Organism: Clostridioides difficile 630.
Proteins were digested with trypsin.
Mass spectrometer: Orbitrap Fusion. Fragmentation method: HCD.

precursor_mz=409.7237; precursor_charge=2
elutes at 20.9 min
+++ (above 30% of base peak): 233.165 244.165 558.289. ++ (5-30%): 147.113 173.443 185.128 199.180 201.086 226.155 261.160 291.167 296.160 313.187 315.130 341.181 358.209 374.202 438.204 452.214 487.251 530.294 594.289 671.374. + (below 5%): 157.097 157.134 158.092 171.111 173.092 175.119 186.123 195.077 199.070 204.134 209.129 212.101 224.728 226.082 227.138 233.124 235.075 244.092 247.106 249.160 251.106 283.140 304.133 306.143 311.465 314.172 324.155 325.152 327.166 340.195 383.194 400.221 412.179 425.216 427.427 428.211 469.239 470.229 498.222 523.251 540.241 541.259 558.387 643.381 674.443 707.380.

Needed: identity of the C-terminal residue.
It is lysine (K).

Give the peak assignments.
y1 +K 147.11
y2 +P 244.17
y3 +N 358.21
y4 +E 487.25
y5 +A 558.29
y6 +L 671.37
b2 +FL 261.16
y2-18 226.16
y2-17 227.14
y3-18 340.20
y3-17 341.18
y4-18 469.24
y4-17 470.23
y5-17 541.26
a2 233.17
int. LA-28 157.13
int. AE-28 173.09
int. LA 185.13
int. AE 201.09
int. NP 212.10
int. EN-18 226.08
int. EN 244.09
int. LAE-18 296.16
int. LAE 314.17
int. AEN 315.13
int. LAEN 428.21

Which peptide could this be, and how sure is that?
FLAENPK [confident]

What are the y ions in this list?
y1, y2, y3, y4, y5 and y6.